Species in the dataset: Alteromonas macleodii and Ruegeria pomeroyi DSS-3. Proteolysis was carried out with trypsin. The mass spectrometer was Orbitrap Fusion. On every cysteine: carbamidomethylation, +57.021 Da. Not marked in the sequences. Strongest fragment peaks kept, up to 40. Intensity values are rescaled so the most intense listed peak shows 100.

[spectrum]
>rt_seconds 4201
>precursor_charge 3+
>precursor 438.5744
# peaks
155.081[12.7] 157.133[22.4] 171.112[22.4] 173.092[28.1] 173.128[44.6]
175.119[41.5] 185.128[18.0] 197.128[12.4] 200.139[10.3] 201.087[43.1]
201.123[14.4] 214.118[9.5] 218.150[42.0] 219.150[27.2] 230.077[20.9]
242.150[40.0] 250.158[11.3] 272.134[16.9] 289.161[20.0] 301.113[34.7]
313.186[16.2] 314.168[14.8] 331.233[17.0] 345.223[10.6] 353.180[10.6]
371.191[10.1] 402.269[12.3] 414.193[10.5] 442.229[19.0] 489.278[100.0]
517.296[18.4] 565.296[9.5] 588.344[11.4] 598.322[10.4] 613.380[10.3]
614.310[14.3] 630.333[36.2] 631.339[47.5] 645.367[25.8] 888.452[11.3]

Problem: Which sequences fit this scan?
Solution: VAAALGDAGVSINR
Confidence: highly likely, 90%

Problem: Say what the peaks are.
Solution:
* 489.278 = y4
* 175.119 = y1
* 242.150 = b3
* 301.113 = int(GDAG)
* 645.367 = y6
* 171.112 = b2
* 289.161 = y2
* 272.134 = y2-NH3
* 313.186 = b4
* 588.344 = y5
* 888.452 = y9
* 598.322 = b7
* 214.118 = int(AAA)
Another precursor seems to contribute: AEIQAGLNDAIAK, 3+, precursor 438.57. Ions: b2 201.087, y2 218.150, b3 314.168, y3 331.233, y4 402.269, b4 442.229, y5 517.296, y6 631.339